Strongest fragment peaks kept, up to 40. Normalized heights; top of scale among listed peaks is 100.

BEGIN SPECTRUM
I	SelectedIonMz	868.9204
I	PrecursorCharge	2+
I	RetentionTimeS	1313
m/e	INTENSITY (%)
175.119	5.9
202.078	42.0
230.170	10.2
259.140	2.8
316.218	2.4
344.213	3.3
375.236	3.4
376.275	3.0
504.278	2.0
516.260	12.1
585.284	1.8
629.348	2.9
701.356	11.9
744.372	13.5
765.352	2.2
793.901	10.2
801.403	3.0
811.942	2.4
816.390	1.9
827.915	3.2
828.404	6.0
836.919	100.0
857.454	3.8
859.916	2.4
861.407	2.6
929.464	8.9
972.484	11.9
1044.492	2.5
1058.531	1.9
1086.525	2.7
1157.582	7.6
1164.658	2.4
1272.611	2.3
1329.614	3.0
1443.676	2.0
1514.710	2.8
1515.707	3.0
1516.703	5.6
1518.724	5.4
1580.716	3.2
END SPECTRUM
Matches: {"[TMT6plex]-NGDIDIDNM[Oxidation]EVTR": "99%"}
Formula: C67[13C]4H118N19[15N]O28S | Precursor error: +0.7 ppm | Matched intensity: 69% | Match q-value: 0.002 | Measured neutral mass: 1735.826 Da
Annotated peaks:
| m/z | ion |
|---|---|
| 175.119 | y1 |
| 230.170 | whole tag |
| 259.140 | y2-NH3 |
| 316.218 | a1 |
| 344.213 | b1 |
| 375.236 | y3 |
| 504.278 | y4 |
| 516.260 | b3 |
| 629.348 | b4 |
| 701.356 | y6-CH4SO |
| 744.372 | b5 |
| 765.352 | y6 |
| 816.390 | y7-CH4SO |
| 836.919 | precursor-CH4SO(2+) |
| 857.454 | b6 |
| 859.916 | precursor-H2O(2+) |
| 929.464 | y8-CH4SO |
| 972.484 | b7 |
| 1044.492 | y9-CH4SO |
| 1058.531 | a8 |
| 1086.525 | b8 |
| 1157.582 | y10-CH4SO |
| 1272.611 | y11-CH4SO |
| 1443.676 | b11-H2O |

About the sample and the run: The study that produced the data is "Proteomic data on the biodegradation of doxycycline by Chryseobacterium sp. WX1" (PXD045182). Biological source: Chryseobacterium sp. P567. Sample details: strain: WX1; material: cells; time: 24 h; medium: doxycycline degradation medium. The digestion used trypsin. Recorded with HCD fragmentation (instrument: Orbitrap Exploris 480).